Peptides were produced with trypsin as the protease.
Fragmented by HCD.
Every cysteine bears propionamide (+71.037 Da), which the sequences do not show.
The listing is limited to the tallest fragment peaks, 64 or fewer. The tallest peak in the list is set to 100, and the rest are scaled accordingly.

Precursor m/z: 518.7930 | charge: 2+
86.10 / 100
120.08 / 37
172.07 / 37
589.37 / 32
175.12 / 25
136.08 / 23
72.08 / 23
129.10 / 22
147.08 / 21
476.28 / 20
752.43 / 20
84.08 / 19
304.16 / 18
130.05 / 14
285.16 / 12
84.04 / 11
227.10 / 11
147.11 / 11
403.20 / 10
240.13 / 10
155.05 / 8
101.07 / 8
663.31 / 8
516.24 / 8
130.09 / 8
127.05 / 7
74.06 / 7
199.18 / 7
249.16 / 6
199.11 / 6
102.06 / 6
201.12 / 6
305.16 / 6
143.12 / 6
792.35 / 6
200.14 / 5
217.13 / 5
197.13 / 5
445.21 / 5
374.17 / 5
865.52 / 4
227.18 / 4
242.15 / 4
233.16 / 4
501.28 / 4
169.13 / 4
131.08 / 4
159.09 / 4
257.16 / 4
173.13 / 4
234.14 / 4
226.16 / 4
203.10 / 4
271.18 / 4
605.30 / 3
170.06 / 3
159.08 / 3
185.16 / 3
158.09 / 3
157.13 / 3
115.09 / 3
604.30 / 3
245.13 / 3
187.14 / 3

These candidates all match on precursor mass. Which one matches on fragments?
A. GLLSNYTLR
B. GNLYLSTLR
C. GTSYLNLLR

B, which is GNLYLSTLR. How many b and y ions does each candidate match? 1 for A, 7 for B and 2 for C.

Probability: 0.99
Assigned peaks: {"y1": 175.12, "y4": 476.28, "y5": 589.37, "y6": 752.43, "y7": 865.52, "b2": 172.07, "b3": 285.16, "y1-NH3": 158.09, "y2-NH3": 271.18, "b2-NH3": 155.05, "a3": 257.16, "internal LS-CO": 173.13, "internal LS": 201.12, "immonium T": 74.06, "immonium L/I": 86.10, "immonium Y": 136.08}
Likely also present: FPEFPDER (2+, m/z 518.74): b2 245.13, y2 304.16, b3 374.17, y4 516.24, y5 663.31, y6 792.35